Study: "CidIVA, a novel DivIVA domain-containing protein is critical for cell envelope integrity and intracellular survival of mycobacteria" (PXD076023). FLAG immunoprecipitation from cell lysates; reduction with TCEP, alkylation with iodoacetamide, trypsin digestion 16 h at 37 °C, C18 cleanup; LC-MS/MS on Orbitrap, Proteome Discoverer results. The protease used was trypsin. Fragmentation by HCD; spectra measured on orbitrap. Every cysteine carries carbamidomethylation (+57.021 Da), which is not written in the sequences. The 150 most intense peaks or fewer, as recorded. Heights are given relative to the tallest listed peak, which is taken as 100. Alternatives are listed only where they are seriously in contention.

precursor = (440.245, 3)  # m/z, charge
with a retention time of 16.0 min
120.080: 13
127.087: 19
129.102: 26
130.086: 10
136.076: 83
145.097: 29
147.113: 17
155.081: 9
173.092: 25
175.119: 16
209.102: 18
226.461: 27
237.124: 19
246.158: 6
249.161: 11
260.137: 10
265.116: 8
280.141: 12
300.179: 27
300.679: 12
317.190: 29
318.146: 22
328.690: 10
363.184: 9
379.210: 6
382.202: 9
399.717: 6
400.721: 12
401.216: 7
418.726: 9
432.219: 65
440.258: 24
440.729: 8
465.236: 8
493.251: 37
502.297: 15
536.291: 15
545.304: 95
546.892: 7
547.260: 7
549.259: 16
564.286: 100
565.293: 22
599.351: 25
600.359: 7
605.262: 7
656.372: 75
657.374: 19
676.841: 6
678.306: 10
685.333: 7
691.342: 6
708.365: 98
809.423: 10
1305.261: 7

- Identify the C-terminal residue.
  Residue: lysine (K).

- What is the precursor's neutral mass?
  Subtract 1.00728 from the m/z and multiply the result by 3: 1317.713 Da.

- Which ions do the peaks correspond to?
  147.113 → y1
502.297 → y5
599.351 → y6
300.179 → y6^2+
656.372 → y7
328.690 → y7^2+
209.102 → b2
280.141 → b3
379.210 → b4
493.251 → b5
564.286 → b6
129.102 → y1-18
130.086 → y1-17
547.260 → b6-17
536.291 → a6
300.679 → y6^2+ M+1
565.293 → b6 M+1
600.359 → y6 M+1
657.374 → y7 M+1

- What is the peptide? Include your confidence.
  - AHAVNAVGPGNLAK [0.99]

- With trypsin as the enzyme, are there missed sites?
  None present.

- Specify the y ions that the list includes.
  y1, y5, y6 and y7.

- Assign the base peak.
  The peak at m/z 564.286 is assigned to b6, which represents the first 6 residues (AHAVNA), charge 1+.